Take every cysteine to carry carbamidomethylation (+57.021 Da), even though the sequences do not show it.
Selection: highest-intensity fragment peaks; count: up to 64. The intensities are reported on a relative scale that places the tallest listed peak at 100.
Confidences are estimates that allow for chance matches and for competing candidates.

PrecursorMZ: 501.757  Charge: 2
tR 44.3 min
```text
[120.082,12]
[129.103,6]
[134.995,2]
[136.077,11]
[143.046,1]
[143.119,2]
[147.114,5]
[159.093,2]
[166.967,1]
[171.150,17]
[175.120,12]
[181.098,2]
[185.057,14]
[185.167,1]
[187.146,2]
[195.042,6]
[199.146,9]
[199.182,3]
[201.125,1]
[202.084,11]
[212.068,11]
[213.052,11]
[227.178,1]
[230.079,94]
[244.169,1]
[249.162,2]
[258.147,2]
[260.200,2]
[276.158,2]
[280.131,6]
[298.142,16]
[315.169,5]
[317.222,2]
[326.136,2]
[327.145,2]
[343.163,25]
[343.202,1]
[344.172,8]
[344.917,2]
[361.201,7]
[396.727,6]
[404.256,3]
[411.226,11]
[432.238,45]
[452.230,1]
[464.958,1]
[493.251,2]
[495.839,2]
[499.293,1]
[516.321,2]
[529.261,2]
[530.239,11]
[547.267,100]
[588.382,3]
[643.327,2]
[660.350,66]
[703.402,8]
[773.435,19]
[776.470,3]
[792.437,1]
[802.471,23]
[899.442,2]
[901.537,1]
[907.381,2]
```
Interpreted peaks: 175.120 y1, 361.201 y2, 432.238 y3, 547.267 y4, 660.350 y5, 773.435 y6, 230.079 b2, 343.163 b3, 344.172 y2-NH3, 530.239 y4-NH3, 643.327 y5-NH3, 212.068 b2-H2O, 213.052 b2-NH3, 326.136 b3-NH3, 202.084 a2, 315.169 a3, 199.182 int(LL-CO), 227.178 int(LL), 159.093 Imm-W
Candidate sequences:
  DNLLN(+0.98)AWR (confidence 0.99)
Modifications: deamidation on N5
Share of listed intensity explained: 68%
Cleavages seen: 6 of 7

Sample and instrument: The biological source of the sample is Homo sapiens. The peptides come from proteins digested with trypsin. Dissociation method: HCD.